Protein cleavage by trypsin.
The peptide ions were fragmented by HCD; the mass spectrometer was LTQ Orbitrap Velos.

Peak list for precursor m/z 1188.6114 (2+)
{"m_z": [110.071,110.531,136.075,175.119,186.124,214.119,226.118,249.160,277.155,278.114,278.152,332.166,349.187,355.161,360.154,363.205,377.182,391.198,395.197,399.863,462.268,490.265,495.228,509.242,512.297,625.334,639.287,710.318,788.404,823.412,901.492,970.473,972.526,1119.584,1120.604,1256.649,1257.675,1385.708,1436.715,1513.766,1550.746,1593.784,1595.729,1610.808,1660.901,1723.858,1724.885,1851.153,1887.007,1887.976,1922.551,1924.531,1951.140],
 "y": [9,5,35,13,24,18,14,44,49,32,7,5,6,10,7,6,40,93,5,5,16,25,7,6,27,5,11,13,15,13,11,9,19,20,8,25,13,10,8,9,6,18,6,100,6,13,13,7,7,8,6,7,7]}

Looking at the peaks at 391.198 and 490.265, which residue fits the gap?
Spacing 99.067 -> valine (V), residue mass 99.068.

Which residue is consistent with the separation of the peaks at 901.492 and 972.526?
The two peaks differ by 71.034; this matches alanine (A), residue mass 71.037.

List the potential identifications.
IYNVYLPQEHFALFESHLR
Conf.: 0.99

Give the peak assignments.
110.071 [immonium H] | 136.075 [immonium Y] | 175.119 [y1+] | 186.124 [int. NV-CO] | 214.119 [int. NV] | 226.118 [int. PQ] | 249.160 [a2+] | 277.155 [b2+] | 278.114 [int. YN] | 355.161 [int. PQE] | 363.205 [a3+] | 377.182 [int. YNV] | 391.198 [b3+] | 462.268 [a4+] | 490.265 [b4+] | 512.297 [y4+] | 639.287 [int. PQEHF] | 788.404 [y6+] | 901.492 [y7+] | 972.526 [y8+] | 1119.584 [y9+] | 1256.649 [y10+] | 1385.708 [y11+] | 1513.766 [y12+] | 1593.784 [y13-NH3+] | 1610.808 [y13+]